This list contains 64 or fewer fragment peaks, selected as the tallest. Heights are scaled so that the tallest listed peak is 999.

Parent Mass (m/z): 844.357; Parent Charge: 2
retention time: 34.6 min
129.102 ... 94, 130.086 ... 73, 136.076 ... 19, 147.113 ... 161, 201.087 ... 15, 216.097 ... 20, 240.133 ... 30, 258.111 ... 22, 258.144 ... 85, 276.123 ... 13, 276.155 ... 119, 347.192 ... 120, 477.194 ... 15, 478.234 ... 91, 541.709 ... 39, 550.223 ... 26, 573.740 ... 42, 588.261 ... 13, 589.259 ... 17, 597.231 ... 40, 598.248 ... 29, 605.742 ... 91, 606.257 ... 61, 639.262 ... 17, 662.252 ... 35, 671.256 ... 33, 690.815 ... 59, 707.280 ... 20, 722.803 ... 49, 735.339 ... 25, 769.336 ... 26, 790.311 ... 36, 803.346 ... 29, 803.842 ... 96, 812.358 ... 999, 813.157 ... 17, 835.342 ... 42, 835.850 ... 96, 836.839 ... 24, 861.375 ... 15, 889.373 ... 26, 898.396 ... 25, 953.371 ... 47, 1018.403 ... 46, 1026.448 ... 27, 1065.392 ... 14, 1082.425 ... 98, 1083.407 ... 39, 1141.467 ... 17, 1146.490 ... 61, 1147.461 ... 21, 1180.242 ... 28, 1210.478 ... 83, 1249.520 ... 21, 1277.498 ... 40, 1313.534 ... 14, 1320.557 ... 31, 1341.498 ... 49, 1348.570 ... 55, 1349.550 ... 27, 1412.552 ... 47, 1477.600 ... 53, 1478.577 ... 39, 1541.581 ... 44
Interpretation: NEM[Oxidation]RDQYEQMAEK - very strong
Theoretical neutral mass: 1686.6978 Da
Matched intensity: 76%
Backbone bonds with an ion: 10 of 12
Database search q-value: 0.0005
Observed mass: 1686.699 Da
Order taken from the database: N1-E2, M3-R4
Peak identities: 812.36 = prec-CH4SO^2+, 147.11 = y1, 347.19 = y3, 276.16 = y2, 1082.43 = b8, 835.85 = prec-NH3^2+, 129.10 = y1-H2O, 605.74 = b9^2+, 478.23 = y4, 258.14 = y2-H2O, 1210.48 = b9, 130.09 = y1-NH3, 690.82 = y11-CH4SO^2+, 1477.60 = b12-CH4SO, 722.80 = y11^2+, 1341.50 = b10, 1412.55 = b11, 953.37 = b7, 1541.58 = b12, 835.34 = prec-H2O^2+, 597.23 = b9-NH3^2+, 541.71 = b8^2+, 790.31 = b6, 662.25 = b5, 671.26 = b10^2+, 1026.45 = y8, 889.37 = b7-CH4SO, 735.34 = y6, 898.40 = y7, 216.10 = a2, 136.08 = imm(Y), 1141.47 = y9, 589.26 = y5-NH3, 477.19 = b7^2+, 201.09 = internal-AE, 1065.39 = b8-NH3

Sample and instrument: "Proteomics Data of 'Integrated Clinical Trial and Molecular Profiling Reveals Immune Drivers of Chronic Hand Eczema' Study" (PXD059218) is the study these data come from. Origin (species): Homo sapiens. Sample conditions: material: skin. Protease: trypsin. Instrument and fragmentation method: Orbitrap Exploris 480, HCD.